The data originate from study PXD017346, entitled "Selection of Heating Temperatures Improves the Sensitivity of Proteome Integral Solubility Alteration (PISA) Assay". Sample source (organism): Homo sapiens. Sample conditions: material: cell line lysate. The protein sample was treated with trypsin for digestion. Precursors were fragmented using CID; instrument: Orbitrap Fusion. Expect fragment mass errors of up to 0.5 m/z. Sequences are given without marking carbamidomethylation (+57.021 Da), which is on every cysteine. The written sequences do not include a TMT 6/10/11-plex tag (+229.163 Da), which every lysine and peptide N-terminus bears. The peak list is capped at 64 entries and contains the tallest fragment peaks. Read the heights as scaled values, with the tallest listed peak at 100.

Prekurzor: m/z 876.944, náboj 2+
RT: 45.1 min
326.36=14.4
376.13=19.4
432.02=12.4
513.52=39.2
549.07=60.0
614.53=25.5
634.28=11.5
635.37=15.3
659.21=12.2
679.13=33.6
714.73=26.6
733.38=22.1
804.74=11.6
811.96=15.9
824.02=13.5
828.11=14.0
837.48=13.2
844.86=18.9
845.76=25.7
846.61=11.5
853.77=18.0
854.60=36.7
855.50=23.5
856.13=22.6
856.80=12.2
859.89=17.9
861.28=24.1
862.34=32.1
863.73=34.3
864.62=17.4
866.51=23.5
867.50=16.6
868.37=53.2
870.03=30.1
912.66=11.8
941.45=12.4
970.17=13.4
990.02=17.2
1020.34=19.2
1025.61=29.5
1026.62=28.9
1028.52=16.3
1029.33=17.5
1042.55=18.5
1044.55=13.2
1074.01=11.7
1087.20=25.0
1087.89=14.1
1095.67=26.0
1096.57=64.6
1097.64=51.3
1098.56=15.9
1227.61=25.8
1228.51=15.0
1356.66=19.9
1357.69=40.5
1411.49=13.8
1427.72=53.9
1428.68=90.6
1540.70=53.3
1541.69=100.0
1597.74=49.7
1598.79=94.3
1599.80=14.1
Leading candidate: LYQVEYAMEAIGH (confident)
Modified residues: only the fixed ones | Theoretical neutral mass: 1751.8755 Da | Explained intensity: 26% | Bonds covered: 10 of 12 | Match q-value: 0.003 | Protein: Proteasome subunit alpha type-4 (PSMA4, P25789) | Precursor neutral mass: 1751.873 Da | Peptide ends: one end was not made by the enzyme
Peak identities: 326.36 [y3], 634.28 [b3], 733.38 [b4], 862.34 [b5], 1020.34 [y9], 1025.61 [b6], 1096.57 [b7], 1097.64 [b7 isotope], 1227.61 [b8], 1228.51 [b8 isotope], 1356.66 [b9], 1427.72 [b10], 1540.70 [b11], 1597.74 [b12]